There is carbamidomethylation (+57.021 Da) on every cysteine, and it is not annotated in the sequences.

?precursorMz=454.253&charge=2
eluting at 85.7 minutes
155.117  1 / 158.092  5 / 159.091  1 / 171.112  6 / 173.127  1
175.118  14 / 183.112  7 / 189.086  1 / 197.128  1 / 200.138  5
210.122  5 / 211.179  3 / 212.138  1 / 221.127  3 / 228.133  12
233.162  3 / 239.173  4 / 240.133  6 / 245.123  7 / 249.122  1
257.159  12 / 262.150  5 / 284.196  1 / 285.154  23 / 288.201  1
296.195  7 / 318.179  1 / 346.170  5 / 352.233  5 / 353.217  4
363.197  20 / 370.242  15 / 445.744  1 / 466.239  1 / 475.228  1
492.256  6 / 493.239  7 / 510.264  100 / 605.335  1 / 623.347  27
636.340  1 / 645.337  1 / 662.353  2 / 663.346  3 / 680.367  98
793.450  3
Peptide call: GGLGIFTSR
Estimated confidence: 99%
Calculated monoisotopic mass: 906.4923 Da
Explained intensity: 85%
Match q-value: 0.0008
Order not fixed by the main ion series: none
Explained peaks: 175.118 -> y1+, 262.150 -> y2+, 363.197 -> y3+, 510.264 -> y4+, 623.347 -> y5+, 680.367 -> y6+, 793.450 -> y7+, 228.133 -> b3+, 285.154 -> b4+, 158.092 -> y1-NH3+, 245.123 -> y2-NH3+, 346.170 -> y3-NH3+, 492.256 -> y4-H2O+, 493.239 -> y4-NH3+, 605.335 -> y5-H2O+, 662.353 -> y6-H2O+, 663.346 -> y6-NH3+, 210.122 -> b3-H2O+, 200.138 -> a3+, 257.159 -> a4+, 171.112 -> internal GL, 189.086 -> internal TS, 221.127 -> internal FT-CO, 249.122 -> internal FT, 284.196 -> internal LGI, 318.179 -> internal GIF

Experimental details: Cleavage enzyme: trypsin. Spectrometer: Q Exactive.